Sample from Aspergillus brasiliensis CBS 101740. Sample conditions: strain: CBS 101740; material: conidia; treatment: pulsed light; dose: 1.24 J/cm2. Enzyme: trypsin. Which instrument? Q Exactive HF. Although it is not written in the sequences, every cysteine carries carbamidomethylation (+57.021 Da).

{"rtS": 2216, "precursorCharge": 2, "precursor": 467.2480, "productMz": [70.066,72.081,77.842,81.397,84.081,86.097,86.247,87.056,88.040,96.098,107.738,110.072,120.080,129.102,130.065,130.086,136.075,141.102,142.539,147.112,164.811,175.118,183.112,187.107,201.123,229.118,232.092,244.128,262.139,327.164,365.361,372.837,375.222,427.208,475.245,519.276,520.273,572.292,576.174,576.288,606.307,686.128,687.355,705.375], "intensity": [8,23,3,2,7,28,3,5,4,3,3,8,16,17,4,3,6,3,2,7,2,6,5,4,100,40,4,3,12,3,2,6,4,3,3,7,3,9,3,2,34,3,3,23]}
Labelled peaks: y1 +K 147.11, y2 +D 262.14, y3 +L 375.22, y5 +GS 519.28, y6 +S 606.31, y7 +V 705.38, b2 +DL 229.12, y1-H2O 129.10, y1-NH3 130.09, y2-H2O 244.13, a1 88.04, a2 201.12, int(VS) 187.11, int(SGS) 232.09, imm V 72.08, imm K-NH3 84.08, imm L/I 86.10
Possible identities:
1. DLVSGSLDK	99%
Molecular formula: C39H68N10O16
Theoretical neutral mass: 932.4815 Da
Precursor mass error: -0.0 ppm
Intensity explained: 73%
Cleavages seen: 6 of 8
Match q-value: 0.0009
Protein match: Transcriptional repressor Tup1 N-terminal domain-containing protein (ASPBRDRAFT_77492, A0A1L9UC97)
Organism: Aspergillus brasiliensis
Precursor neutral mass: 932.481 Da
Residues the ladder does not order: D1-L2, G5-S6